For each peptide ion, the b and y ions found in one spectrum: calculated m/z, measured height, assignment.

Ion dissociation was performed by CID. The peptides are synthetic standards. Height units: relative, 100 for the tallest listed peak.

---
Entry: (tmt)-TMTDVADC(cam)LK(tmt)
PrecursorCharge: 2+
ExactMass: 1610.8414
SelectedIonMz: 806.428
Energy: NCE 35
mz_array: [331.218, 376.276, 462.258, 489.360, 563.306, 649.390, 678.333, 764.417, 777.401, 835.455, 848.439, 934.523, 963.465, 1049.550, 1123.496, 1150.598, 1236.580, 1281.638]
intensity_array: [9, 29, 9, 7, 9, 100, 86, 21, 26, 24, 10, 59, 69, 12, 3, 12, 7, 10]
annotation: ["b1+", "y1+", "b2+", "y2+", "b3+", "y3+", "b4+", "y4+", "b5+", "y5+", "b6+", "y6+", "b7+", "y7+", "b8+", "y8+", "b9+", "y9+"]

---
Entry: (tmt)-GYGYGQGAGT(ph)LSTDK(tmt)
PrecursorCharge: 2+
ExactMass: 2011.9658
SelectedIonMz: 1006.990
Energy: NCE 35
mz_array: [287.192, 376.276, 450.255, 491.303, 507.276, 515.755, 551.273, 592.350, 643.813, 670.340, 672.324, 679.382, 727.361, 782.366, 792.466, 855.420, 912.441, 973.480, 983.478, 1030.502, 1040.500, 1101.539, 1158.561, 1221.514, 1334.598, 1343.641, 1421.630, 1506.704, 1522.678, 1563.725, 1637.705, 1726.789]
intensity_array: [2, 100, 13, 9, 12, 1, 1, 19, 5, 22, 4, 44, 18, 3, 94, 39, 59, 19, 33, 6, 15, 9, 17, 3, 1, 9, 3, 3, 7, 7, 40, 2]
annotation: ["b1+", "y1+", "b2+", "y2+", "b3+", "y7++", "y8++", "y3+", "y10++", "b4+", "y11++", "y4+", "b5+", "y13++", "y5+", "b6+", "b7+", "y6+", "b8+", "y7+", "b9+", "y8+", "y9+", "b10+", "b11+", "y11+", "b12+", "y12+", "b13+", "y13+", "b14+", "y14+"]

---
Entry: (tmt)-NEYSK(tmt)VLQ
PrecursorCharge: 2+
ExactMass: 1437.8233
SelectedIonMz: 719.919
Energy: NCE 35
mz_array: [344.213, 473.256, 483.795, 540.808, 548.316, 590.342, 636.319, 646.884, 723.351, 803.519, 966.582, 1080.609, 1095.625, 1179.677, 1292.761]
intensity_array: [6, 14, 1, 30, 2, 72, 11, 100, 1, 7, 13, 2, 5, 2, 1]
annotation: ["b1+", "b2+", "y6++", "b5++", "y7++", "b6++", "b3+", "b7++", "b4+", "y5+", "y6+", "b5+", "y7+", "b6+", "b7+"]

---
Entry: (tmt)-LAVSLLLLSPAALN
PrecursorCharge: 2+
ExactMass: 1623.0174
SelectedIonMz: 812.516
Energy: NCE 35
mz_array: [485.272, 513.360, 572.304, 600.392, 685.388, 713.476, 798.472, 826.560, 911.556, 939.644, 1024.640, 1052.728, 1139.760]
intensity_array: [9, 1, 30, 2, 5, 3, 5, 12, 1, 10, 2, 100, 25]
annotation: ["y5+", "b3+", "y6+", "b4+", "y7+", "b5+", "y8+", "b6+", "y9+", "b7+", "y10+", "b8+", "b9+"]

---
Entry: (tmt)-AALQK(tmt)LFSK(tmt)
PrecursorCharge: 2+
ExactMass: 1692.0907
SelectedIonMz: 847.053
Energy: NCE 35
mz_array: [301.207, 372.244, 376.276, 463.308, 485.328, 485.826, 540.863, 542.368, 604.892, 610.376, 613.387, 615.902, 659.418, 661.434, 696.953, 723.460, 970.645, 1080.718, 1083.729, 1208.777, 1230.797, 1317.829, 1321.861, 1392.898]
intensity_array: [27, 37, 44, 75, 49, 7, 17, 18, 22, 83, 39, 33, 27, 38, 97, 100, 76, 69, 77, 54, 79, 50, 53, 48]
annotation: ["b1+", "b2+", "y1+", "y2+", "b3+", "b5++", "y5++", "b6++", "y6++", "y3+", "b4+", "b7++", "b8++", "y7++", "y8++", "y4+", "b5+", "y5+", "b6+", "y6+", "b7+", "b8+", "y7+", "y8+"]

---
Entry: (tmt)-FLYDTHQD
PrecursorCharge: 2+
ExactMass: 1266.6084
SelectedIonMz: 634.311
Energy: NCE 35
mz_array: [262.103, 377.239, 399.162, 490.323, 500.210, 503.763, 567.793, 615.237, 653.386, 768.413, 778.300, 869.461, 891.384, 1006.520]
intensity_array: [7, 2, 5, 14, 35, 21, 100, 2, 3, 75, 2, 19, 1, 20]
annotation: ["y2+", "b1+", "y3+", "b2+", "y4+", "b6++", "b7++", "y5+", "b3+", "b4+", "y6+", "b5+", "y7+", "b6+"]

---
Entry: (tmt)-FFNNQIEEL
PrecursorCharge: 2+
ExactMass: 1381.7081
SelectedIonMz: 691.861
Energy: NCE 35
mz_array: [261.145, 377.239, 390.187, 503.271, 524.307, 631.330, 638.350, 745.373, 752.393, 859.416, 880.451, 993.536, 1006.484, 1122.578, 1251.621]
intensity_array: [14, 8, 16, 10, 6, 4, 8, 4, 8, 2, 45, 100, 4, 61, 8]
annotation: ["y2+", "b1+", "y3+", "y4+", "b2+", "y5+", "b3+", "y6+", "b4+", "y7+", "b5+", "b6+", "y8+", "b7+", "b8+"]

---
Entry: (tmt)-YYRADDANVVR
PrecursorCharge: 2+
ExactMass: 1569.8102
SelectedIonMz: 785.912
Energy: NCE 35
mz_array: [373.256, 393.234, 449.735, 487.299, 507.248, 508.268, 542.767, 556.297, 558.336, 589.799, 599.788, 649.322, 673.363, 698.857, 712.398, 859.427, 898.462, 1013.489, 1015.528, 1084.526, 1198.569, 1297.637, 1396.706]
intensity_array: [2, 3, 5, 1, 7, 2, 2, 3, 100, 2, 5, 14, 46, 14, 7, 6, 46, 95, 15, 1, 3, 3, 11]
annotation: ["y3+", "b1+", "b5++", "y4+", "b6++", "y9++", "b7++", "b2+", "y5+", "y10++", "b8++", "b9++", "y6+", "b10++", "b3+", "y8+", "b5+", "b6+", "y9+", "b7+", "b8+", "b9+", "b10+"]

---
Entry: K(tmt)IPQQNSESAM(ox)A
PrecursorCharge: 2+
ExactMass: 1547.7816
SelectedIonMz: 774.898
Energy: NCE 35
mz_array: [237.090, 308.127, 395.159, 469.785, 471.349, 513.301, 524.202, 568.402, 577.822, 611.234, 621.338, 656.857, 696.461, 725.277, 730.374, 824.519, 853.336, 938.562, 1025.594, 1078.447, 1154.637, 1241.669, 1312.706]
intensity_array: [2, 2, 7, 1, 100, 9, 2, 4, 1, 8, 6, 23, 15, 13, 73, 7, 3, 6, 6, 100, 14, 7, 7]
annotation: ["y2+", "y3+", "y4+", "b6++", "b2+", "b7++", "y5+", "b3+", "b8++", "y6+", "b9++", "b10++", "b4+", "y7+", "b11++", "b5+", "y8+", "b6+", "b7+", "y10+", "b8+", "b9+", "b10+"]

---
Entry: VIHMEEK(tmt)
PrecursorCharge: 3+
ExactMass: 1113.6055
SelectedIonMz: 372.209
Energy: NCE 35
mz_array: [175.613, 188.642, 213.160, 241.133, 253.163, 305.655, 317.684, 350.219, 376.276, 383.204, 451.734, 481.259, 505.318, 508.276, 610.302, 634.361, 739.344, 765.401]
intensity_array: [4, 2, 5, 3, 2, 21, 2, 21, 36, 5, 64, 5, 26, 100, 13, 4, 1, 4]
annotation: ["b3++", "y1++", "b2+", "b4++", "y2++", "b5++", "y3++", "b3+", "y1+", "y4++", "y5++", "b4+", "y2+", "y6++", "b5+", "y3+", "b6+", "y4+"]

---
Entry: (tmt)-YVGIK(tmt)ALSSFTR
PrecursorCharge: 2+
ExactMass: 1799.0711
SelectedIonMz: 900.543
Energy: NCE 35
mz_array: [355.695, 393.234, 423.235, 492.302, 510.267, 545.855, 549.323, 569.843, 597.299, 602.397, 626.385, 645.913, 654.896, 662.407, 689.429, 704.430, 710.383, 762.963, 781.420, 813.487, 1019.665, 1090.703, 1138.678, 1203.786, 1251.762, 1290.819, 1308.784, 1377.851, 1407.852, 1524.919, 1625.967]
intensity_array: [1, 54, 6, 33, 22, 16, 35, 21, 30, 17, 8, 18, 59, 16, 13, 50, 21, 32, 59, 68, 41, 25, 47, 24, 15, 12, 100, 6, 63, 7, 61]
annotation: ["y6++", "b1+", "y3+", "b2+", "y4+", "b6++", "b3+", "y8++", "y5+", "b7++", "y9++", "b8++", "y10++", "b4+", "b9++", "y11++", "y6+", "b10++", "y7+", "b11++", "b5+", "b6+", "y8+", "b7+", "y9+", "b8+", "y10+", "b9+", "y11+", "b10+", "b11+"]